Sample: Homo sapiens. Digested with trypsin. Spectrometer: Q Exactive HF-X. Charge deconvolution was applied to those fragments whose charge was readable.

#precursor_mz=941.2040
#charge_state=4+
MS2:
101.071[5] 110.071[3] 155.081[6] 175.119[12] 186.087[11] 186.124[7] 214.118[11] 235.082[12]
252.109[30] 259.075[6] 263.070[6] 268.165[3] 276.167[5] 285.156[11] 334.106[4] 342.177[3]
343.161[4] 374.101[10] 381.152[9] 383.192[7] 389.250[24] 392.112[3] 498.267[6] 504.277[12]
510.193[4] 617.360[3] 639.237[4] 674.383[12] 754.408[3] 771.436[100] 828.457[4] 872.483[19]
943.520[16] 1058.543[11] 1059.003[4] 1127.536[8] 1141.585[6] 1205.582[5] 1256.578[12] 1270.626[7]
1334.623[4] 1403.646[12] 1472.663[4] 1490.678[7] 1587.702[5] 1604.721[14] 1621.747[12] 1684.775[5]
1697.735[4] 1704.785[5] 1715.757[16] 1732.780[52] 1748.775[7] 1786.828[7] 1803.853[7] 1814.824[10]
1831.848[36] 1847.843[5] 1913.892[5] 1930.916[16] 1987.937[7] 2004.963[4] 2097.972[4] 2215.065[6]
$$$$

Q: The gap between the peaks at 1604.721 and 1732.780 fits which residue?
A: A gap of 128.059 fits glutamine (Q), residue mass 128.059.

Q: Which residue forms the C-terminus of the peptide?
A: R, arginine.

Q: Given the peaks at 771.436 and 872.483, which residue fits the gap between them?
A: The step is 101.047; threonine (T) has residue mass 101.048 and matches it.

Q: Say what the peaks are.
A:
101.07 → immonium Q
110.07 → immonium H
155.08 → int. PG
175.12 → y1+
186.09 → int. GQ
186.12 → y3-H2O++
214.12 → int. VN
235.08 → b2-NH3+
252.11 → b2+
263.07 → int. M[Oxidation]D
268.17 → int. PGI
276.17 → y2+
285.16 → int. VGQ
334.11 → int. M[Oxidation]DA
342.18 → int. NQV
343.16 → int. NVE
374.10 → int. EM[Oxidation]D-H2O
381.15 → b3+
383.19 → int. PGID
389.25 → y3+
392.11 → int. EM[Oxidation]D
504.28 → y4+
510.19 → b4+
617.36 → y5+
639.24 → b5+
674.38 → y6+
754.41 → y7-NH3+
771.44 → y7+
872.48 → y8+
943.52 → y9+
1058.54 → y10+
1127.54 → b7+
1141.59 → y11-CH4SO+
1205.58 → y11+
1256.58 → b8+
1270.63 → y12-CH4SO+
1334.62 → y12+
1403.65 → b9+
1472.66 → b10-H2O+
1490.68 → b10+
1587.70 → b11-NH3+
1604.72 → b11+
1704.79 → a12+
1715.76 → b12-NH3+
1732.78 → b12+
1803.85 → a13+
1814.82 → b13-NH3+
1831.85 → b13+
1913.89 → b14-NH3+
1930.92 → b14+
1987.94 → b15+
2097.97 → b16-H2O+
2215.07 → b17+

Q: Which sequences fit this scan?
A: NHEEEMK[TMT6plex]EFSNQVVGQVNVEM[Oxidation]DATPGIDLTR
Chance of being right: 99%
Other contenders: none close

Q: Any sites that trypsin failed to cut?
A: n = 1; after K7.